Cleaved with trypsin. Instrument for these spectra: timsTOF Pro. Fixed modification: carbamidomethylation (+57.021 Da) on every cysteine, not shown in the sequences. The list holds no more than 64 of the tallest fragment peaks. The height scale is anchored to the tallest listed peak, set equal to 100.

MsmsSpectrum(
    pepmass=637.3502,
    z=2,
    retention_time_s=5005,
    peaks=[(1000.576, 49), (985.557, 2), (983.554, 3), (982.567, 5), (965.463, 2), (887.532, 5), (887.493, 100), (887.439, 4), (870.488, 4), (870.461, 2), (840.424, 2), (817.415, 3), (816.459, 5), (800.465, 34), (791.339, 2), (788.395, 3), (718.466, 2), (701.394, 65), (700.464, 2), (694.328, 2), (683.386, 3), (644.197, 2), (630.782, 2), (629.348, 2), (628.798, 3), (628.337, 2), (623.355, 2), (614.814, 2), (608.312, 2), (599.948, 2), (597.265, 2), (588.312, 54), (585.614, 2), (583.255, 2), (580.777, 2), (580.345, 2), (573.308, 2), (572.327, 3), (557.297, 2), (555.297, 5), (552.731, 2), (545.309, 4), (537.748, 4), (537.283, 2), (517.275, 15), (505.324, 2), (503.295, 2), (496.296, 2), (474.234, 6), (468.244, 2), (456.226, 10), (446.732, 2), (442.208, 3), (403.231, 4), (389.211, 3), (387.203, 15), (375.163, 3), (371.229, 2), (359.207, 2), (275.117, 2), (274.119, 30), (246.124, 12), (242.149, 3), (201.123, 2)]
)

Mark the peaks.
403.231: y3+ +IDR | 517.275: y4+ +N | 588.312: y5+ +A | 701.394: y6+ +L | 800.465: y7+ +V | 887.493: y8+ +S | 1000.576: y9+ +L | 274.119: b2+ +SW | 387.203: b3+ +L | 474.234: b4+ +S | 573.308: b5+ +V | 683.386: y6-H2O+ | 870.461: y8-NH3+ | 982.567: y9-H2O+ | 983.554: y9-NH3+ | 456.226: b4-H2O+ | 555.297: b5-H2O+ | 246.124: a2+ | 359.207: a3+ | 545.309: a5+ | 628.337: precursor-H2O++ | 201.123: internal LS | 371.229: internal SVLA

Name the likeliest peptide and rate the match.
SWLSVLANIDR
Confidence: 99%

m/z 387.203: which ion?
Assignment for m/z 387.203: b3+, i.e. the first 3 residues (SWL), charge 1+.

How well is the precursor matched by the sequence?
Taking 637.3486 as the calculated m/z, the error equals +2.5 ppm.

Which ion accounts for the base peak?
The annotation at m/z 887.493 is y8+, which stands for the last 8 residues (SVLANIDR), charge 1+.

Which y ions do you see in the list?
y3, y4, y5, y6, y7, y8 and y9.